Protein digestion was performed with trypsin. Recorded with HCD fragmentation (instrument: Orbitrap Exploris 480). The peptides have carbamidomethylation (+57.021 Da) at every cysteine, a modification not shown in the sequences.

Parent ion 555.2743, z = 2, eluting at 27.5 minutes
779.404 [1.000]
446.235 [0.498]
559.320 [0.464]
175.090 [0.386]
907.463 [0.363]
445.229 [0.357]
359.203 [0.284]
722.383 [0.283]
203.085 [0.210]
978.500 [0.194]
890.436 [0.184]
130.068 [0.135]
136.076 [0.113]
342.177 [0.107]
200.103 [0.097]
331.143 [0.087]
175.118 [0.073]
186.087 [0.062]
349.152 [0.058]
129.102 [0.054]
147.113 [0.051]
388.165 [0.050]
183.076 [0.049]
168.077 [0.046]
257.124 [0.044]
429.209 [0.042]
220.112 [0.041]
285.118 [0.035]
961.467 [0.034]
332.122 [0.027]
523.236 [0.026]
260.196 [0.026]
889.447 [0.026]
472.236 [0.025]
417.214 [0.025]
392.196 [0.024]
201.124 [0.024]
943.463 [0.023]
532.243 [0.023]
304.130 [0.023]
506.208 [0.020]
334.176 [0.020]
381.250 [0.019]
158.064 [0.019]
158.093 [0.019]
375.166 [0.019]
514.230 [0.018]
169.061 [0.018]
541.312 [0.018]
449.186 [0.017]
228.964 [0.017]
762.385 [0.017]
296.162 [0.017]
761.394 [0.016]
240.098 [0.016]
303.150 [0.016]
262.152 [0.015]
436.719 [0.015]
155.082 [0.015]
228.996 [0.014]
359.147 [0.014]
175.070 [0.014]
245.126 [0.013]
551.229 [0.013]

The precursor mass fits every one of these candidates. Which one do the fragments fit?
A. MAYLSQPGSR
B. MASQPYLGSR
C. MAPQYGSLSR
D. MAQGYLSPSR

D; MAQGYLSPSR. Matching b and y ions: 5 for A, 5 for B, 5 for C and 13 for D.

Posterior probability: 99%
Annotation:
* 136.076 = imm(Y)
* 158.093 = y1-NH3
* 175.090 = a2
* 175.118 = y1
* 186.087 = int QG
* 200.103 = int AQ
* 201.124 = int LS
* 203.085 = b2
* 245.126 = y2-NH3
* 257.124 = int AQG
* 262.152 = y2
* 303.150 = a3
* 331.143 = b3
* 334.176 = int GYL
* 342.177 = y3-NH3
* 349.152 = int QGY
* 359.203 = y3
* 388.165 = b4
* 429.209 = y4-NH3
* 445.229 = y8-H2O^2
* 446.235 = y4
* 523.236 = a5
* 541.312 = y5-H2O
* 551.229 = b5
* 559.320 = y5
* 722.383 = y6
* 761.394 = y7-H2O
* 762.385 = y7-NH3
* 779.404 = y7
* 889.447 = y8-H2O
* 890.436 = y8-NH3
* 907.463 = y8
* 961.467 = y9-NH3
* 978.500 = y9